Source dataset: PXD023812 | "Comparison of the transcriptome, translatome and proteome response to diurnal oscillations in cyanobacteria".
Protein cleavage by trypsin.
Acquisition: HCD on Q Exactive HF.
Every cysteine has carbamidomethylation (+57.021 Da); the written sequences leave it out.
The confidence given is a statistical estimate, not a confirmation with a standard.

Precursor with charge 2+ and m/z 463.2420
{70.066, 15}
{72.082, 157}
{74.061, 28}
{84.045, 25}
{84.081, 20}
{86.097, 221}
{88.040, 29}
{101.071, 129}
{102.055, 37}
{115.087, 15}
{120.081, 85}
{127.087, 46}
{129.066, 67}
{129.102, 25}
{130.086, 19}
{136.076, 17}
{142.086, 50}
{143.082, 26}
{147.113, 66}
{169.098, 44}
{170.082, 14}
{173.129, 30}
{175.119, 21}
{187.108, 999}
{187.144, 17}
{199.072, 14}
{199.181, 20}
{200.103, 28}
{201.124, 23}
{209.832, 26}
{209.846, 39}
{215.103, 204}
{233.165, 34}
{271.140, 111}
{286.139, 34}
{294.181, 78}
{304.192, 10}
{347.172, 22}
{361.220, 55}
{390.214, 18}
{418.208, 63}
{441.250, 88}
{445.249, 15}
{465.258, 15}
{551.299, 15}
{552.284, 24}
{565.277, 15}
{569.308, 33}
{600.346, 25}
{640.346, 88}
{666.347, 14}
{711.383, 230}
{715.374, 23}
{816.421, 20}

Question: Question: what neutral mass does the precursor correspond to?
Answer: Take the m/z, subtract 1.00728, multiply what remains by 2, and you get 924.469 Da.

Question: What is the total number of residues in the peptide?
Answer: It contains 8 residues.

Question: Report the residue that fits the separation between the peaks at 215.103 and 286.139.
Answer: Measured gap 71.036 versus residue mass 71.037: a match to alanine (A).

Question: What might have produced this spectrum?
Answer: DVAAQFFK
Estimated confidence: 99%
Also possible: none close

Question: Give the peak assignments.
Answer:
- 72.082: V immonium
- 84.045: Q-NH3 immonium
- 84.081: K-NH3 immonium
- 88.040: a1
- 101.071: Q immonium
- 115.087: internal AA-CO
- 120.081: F immonium
- 129.102: y1-H2O
- 130.086: y1-NH3
- 143.082: internal AA
- 147.113: y1
- 187.108: a2
- 200.103: internal AQ
- 215.103: b2
- 271.140: internal AAQ
- 286.139: b3
- 294.181: y2
- 347.172: internal AQF
- 418.208: internal AAQF
- 441.250: y3
- 551.299: y4-H2O
- 552.284: y4-NH3
- 569.308: y4
- 640.346: y5
- 711.383: y6

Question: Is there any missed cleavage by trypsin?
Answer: No.

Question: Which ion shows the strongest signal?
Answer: m/z 187.108 is a2: the first 2 residues (DV), charge 1+, minus CO.

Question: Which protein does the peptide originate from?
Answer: Slr0001 protein (slr0001, Q55660), residues 78 to 85.

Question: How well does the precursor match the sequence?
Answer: The calculated m/z is 463.2425, so the error is -1.2 ppm.